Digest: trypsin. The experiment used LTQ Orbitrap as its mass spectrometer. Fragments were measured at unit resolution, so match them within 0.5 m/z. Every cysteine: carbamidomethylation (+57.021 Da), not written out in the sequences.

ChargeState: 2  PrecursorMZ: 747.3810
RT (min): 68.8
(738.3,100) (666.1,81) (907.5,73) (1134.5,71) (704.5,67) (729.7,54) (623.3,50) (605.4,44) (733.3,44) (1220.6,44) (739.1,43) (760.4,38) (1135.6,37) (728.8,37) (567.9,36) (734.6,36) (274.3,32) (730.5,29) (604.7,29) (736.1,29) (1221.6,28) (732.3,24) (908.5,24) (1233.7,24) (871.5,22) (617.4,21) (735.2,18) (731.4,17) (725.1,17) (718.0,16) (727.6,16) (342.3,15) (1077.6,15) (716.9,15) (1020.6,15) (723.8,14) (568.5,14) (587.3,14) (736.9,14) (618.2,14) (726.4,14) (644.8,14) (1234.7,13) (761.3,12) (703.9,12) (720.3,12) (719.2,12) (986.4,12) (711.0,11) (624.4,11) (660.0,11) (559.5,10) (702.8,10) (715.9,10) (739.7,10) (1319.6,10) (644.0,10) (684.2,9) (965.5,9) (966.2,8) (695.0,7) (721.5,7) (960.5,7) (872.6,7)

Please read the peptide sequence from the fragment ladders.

Precursor neutral mass is 1492.747 Da (m/z 747.3810, charge state 2+).

y ions, from the C-terminus, starting at water plus a proton (19.018):
y2 274.3: +255.3 = perhaps R + V (order unknown)
y ion 623.3: +349.0 = perhaps W + Y (order unknown)
y ion 760.4: +137.1 = H
y ion 907.5: +147.1 = F
y ion 1020.6: +113.1 = L/I
y ion 1077.6: +57.0 = G
y ion 1134.5: +56.9 = G
y ion 1233.7: +99.2 = V
Remaining mass between the last y ion and MH+: 260.1 = perhaps E + M, or F + L/I, or L/I + M(+15.99), or P + Y (order unknown)

b series, read from the N-terminus, beginning at a proton (1.007):
b ion 587.3: +586.3 = an open gap
b ion 871.5: +284.2 = perhaps F + H, or H + M(+15.99), or K/Q + R (order unknown)
b ion 1220.6: +349.1 = perhaps W + Y (order unknown)
b ion 1319.6: +99.0 = V
Last b ion to MH+ minus water: 156.1 = R

Result: <gap 260.1>VGGLFH<gap 349.1>VR, incomplete where a mass is shown. Each L may be isoleucine.

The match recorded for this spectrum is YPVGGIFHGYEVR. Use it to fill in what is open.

260.1 = YP (calculated 260.116)
349.1 = GYE (calculated 349.127)
The peptide's calculated mass is 1492.746 Da.

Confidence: 99%
Fragment assignments:
| m/z | ion |
|---|---|
| 274.3 | y2 |
| 623.3 | y5 |
| 760.4 | y6 |
| 907.5 | y7 |
| 1020.6 | y8 |
| 1077.6 | y9 |
| 1134.5 | y10 |
| 567.9 | y10(2+) |
| 1233.7 | y11 |
| 617.4 | y11(2+) |
| 666.1 | y12(2+) |
| 587.3 | b6 |
| 871.5 | b8 |
| 1220.6 | b11 |
| 1319.6 | b12 |
| 342.3 | b3-18 |
| 738.3 | p-18(2+) |
| 624.4 | y5 isotope |
| 761.3 | y6 isotope |
| 872.6 | b8 isotope |
| 908.5 | y7 isotope |
| 1135.6 | y10 isotope |
| 1221.6 | b11 isotope |
| 1234.7 | y11 isotope |